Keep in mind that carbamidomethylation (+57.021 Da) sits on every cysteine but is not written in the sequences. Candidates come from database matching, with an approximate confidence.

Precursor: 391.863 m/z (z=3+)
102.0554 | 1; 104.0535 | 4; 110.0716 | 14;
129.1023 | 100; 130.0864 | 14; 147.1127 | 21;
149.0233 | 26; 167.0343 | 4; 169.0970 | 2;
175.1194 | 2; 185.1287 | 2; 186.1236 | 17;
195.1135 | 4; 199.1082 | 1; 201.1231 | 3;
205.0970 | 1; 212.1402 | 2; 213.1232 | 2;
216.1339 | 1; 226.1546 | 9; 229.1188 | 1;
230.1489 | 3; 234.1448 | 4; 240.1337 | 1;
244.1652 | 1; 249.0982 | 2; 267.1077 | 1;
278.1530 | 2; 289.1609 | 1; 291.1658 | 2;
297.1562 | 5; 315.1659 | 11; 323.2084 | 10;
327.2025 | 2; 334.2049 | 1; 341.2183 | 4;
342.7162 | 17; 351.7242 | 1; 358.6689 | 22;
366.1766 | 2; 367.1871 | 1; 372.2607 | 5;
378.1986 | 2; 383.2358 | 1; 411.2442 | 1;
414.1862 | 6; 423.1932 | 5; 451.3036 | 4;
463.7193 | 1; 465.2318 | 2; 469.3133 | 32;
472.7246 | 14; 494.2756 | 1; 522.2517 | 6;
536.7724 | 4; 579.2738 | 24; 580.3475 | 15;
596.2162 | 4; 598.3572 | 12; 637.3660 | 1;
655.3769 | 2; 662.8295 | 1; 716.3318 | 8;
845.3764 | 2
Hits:
  TKVEHGGSSGSK (90%)
Mods: none; Formula: C47H80N16O19; From protein: Transcription initiation factor IIE subunit beta (GTF2E2, P29084); Protein positions: 41-52; Taxon: Homo sapiens
Peak identities: {"imm. E": 102.06, "imm. H": 110.07, "y1-H2O": 129.10, "y1-NH3": 130.09, "y1": 147.11, "b2-H2O": 212.14, "b2-NH3": 213.12, "y2-H2O": 216.13, "b2": 230.15, "y2": 234.14, "b5-H2O++": 289.16, "y3": 291.17, "y8++": 358.67, "internal VEH": 366.18, "y4": 378.20, "y9-H2O++": 414.19, "y9++": 423.19, "y10-H2O++": 463.72, "y5": 465.23, "y10++": 472.72, "internal KVEH": 494.28, "y6": 522.25, "y11++": 536.77, "y7": 579.27, "y8": 716.33, "y9": 845.38}

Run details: This one is from Homo sapiens. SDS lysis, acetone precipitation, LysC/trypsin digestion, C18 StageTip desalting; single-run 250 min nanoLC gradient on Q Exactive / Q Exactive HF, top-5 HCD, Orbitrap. The sample: material: cell line; strain: PEO4. Enzyme used for proteolysis: trypsin. For these spectra the fragmentation method was HCD.